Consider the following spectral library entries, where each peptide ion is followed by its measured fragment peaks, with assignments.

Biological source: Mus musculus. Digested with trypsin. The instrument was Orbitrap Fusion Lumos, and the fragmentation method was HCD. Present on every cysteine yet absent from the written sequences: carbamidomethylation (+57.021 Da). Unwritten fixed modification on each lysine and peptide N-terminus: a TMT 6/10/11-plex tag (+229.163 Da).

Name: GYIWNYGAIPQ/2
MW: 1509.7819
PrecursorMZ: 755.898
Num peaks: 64
120.081 4
136.076 12 imm. Y
147.076 20 y1
159.092 6 imm. W
175.119 5
178.306 23
188.159 3
211.143 4 int(IP)
226.082 3
227.103 9 y2-NH3
230.170 42 whole tag
244.119 3
244.129 100 y2
248.181 20
282.181 3 int(AIP)
287.192 5 b1
290.257 3
301.244 4
306.796 3
343.254 4
345.197 4
370.038 3
376.276 19
388.098 6
413.290 3
422.260 13 a2
433.297 7
450.255 33 b2
456.337 6
457.298 3
473.329 8
475.343 5
515.320 4
535.343 13 a3
544.296 3
546.382 7
555.405 5
563.339 38 b3
570.381 3
628.405 4
706.397 4
721.422 5 a4
722.428 7
742.446 9
749.419 17 b4
775.276 3
820.976 3
835.466 5 a5
863.460 24 b5
864.462 27
864.510 3
926.513 4
998.528 5 a6
999.535 8
1026.526 3 b6
1027.529 10
1067.779 4
1083.547 9 b7
1084.550 29
1127.595 11
1154.582 7 b8
1155.586 12
1230.533 3
1248.363 3
Assignment confidence: near certain

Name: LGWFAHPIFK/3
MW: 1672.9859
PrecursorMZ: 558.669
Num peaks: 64
110.071 24 imm. H
120.081 7 imm. F
136.076 6
156.077 5
159.092 5 imm. W
165.054 6
166.086 4
178.307 8
182.081 27
183.149 38 int(PI-CO)
211.144 10 int(PI)
215.139 5
223.107 8
229.154 48
230.170 55 whole tag
235.119 4 int(HP)
248.181 6
269.113 19
315.259 10 a1
317.202 7
331.217 4
343.254 11 b1
345.196 12
353.218 5
361.210 5
367.244 4 y4 2+
376.275 38 y1
400.275 20 b2
416.270 10
426.768 4
427.269 5
430.285 6
446.244 8
457.766 7
458.281 7
460.223 8
489.269 4
505.264 4
523.344 100 y2
545.313 7
563.339 6
586.354 51 b3
602.351 6
603.357 7
628.349 13
636.428 33 y3
646.360 28
678.365 24
705.427 19 a4
731.450 4
733.422 80 b4
733.479 64 y4
735.386 49
741.434 6
759.444 12
776.465 18 a5
804.459 66 b5
820.476 12
848.474 6
860.490 4
888.486 15
903.458 5
913.522 11 a6
941.517 6 b6
Assignment confidence: near certain

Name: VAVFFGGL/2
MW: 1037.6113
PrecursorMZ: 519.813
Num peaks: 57
102.776 2
105.396 3
107.098 2
107.847 2
109.611 3
110.432 2
111.174 3
114.927 3
117.703 3
120.081 24 imm. F
123.008 3
132.102 14 y1
134.827 4
143.118 6
150.208 3
150.947 5
150.952 4
161.146 4
168.648 4
170.871 3
177.899 4
178.305 7
178.311 16
189.123 19 y2
201.123 5
205.097 6 int(FG)
229.154 9
230.170 23 whole tag
240.037 4
301.243 11 a1
320.171 4
329.239 27 b1
338.416 5
343.255 5
372.281 5 a2
400.275 51 b2
456.338 5
457.297 6
471.350 16 a3
486.069 5
499.344 100 b3
499.370 7
502.158 4
528.334 17
598.922 5
600.391 8
618.417 18 a4
646.412 74 b4
647.379 5
755.460 8
765.486 7 a5
793.479 5 b5
812.481 22
828.726 5
850.503 6 b6
907.528 7 b7
1026.031 4
Assignment confidence: near certain

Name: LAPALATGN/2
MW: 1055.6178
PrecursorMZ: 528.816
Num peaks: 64
120.081 4
133.061 13 y1
136.076 2
145.097 2 int(AT-CO)
155.082 2 int(AT-H2O)
159.076 5 int(TG)
166.086 7
169.097 2 int(AP)
173.056 16 y2-NH3
173.092 3 int(AT)
175.119 3
178.308 2
190.082 14 y2
207.113 2
212.103 4
219.113 2
230.170 18 whole tag
248.181 4
253.118 3
256.175 3
257.088 2
268.165 2
274.103 2 y3-NH3
282.181 3 int(PAL)
291.130 5 y3
301.114 2
304.129 2
315.259 7 a1
336.762 2
343.254 24 b1
344.156 4 y4-H2O
345.197 2
359.213 3
376.276 3
386.296 5 a2
401.283 7
414.291 47 b2
415.279 12
416.233 3
439.786 2
450.818 3
458.281 2
473.328 3
488.255 3
501.322 2
511.343 5 b3
514.847 2
554.386 15 a4
559.326 2
582.381 100 b4
603.282 21
620.291 2
667.470 14 a5
692.379 2
695.464 50 b5
716.366 2
717.369 5
738.505 3 a6
766.502 17 b6
769.468 2
786.389 5
804.400 5
829.554 2
867.550 2 b7
Assignment confidence: near certain